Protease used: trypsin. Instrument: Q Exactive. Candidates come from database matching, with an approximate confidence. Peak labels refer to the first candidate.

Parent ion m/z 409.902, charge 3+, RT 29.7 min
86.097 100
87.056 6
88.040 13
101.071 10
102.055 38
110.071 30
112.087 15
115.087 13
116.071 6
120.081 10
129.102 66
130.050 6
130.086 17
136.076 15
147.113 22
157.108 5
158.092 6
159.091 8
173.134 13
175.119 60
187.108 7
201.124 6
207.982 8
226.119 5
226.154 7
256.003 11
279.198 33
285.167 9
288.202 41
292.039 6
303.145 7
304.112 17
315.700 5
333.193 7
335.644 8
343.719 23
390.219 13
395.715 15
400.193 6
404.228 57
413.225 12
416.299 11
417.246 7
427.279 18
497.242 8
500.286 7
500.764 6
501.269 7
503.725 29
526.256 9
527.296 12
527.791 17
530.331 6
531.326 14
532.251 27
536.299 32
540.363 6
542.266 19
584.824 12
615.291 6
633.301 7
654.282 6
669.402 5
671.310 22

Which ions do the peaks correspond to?
175.119 y1 +R | 279.198 y4++ +ILR | 343.719 y5++ +E | 536.299 y8++ +QQE | 285.167 b2 +RQ | 413.225 b3 +Q | 542.266 b4 +E | 671.310 b5 +E | 527.296 b8++ +ILR | 157.108 y1-H2O | 158.092 y1-NH3 | 427.279 y3-NH3 | 540.363 y4-NH3 | 669.402 y5-NH3 | 527.791 y8-NH3++ | 654.282 b5-NH3 | 404.228 p-NH3+++ | 86.097 imm(L/I) | 101.071 imm(Q) | 102.055 imm(E) | 112.087 imm(R-NH3)

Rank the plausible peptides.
{"RQQEEILRR": "almost certain"}

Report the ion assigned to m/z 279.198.
The identity of the m/z 279.198 peak is y4++: the last 4 residues (ILRR), charge 2+.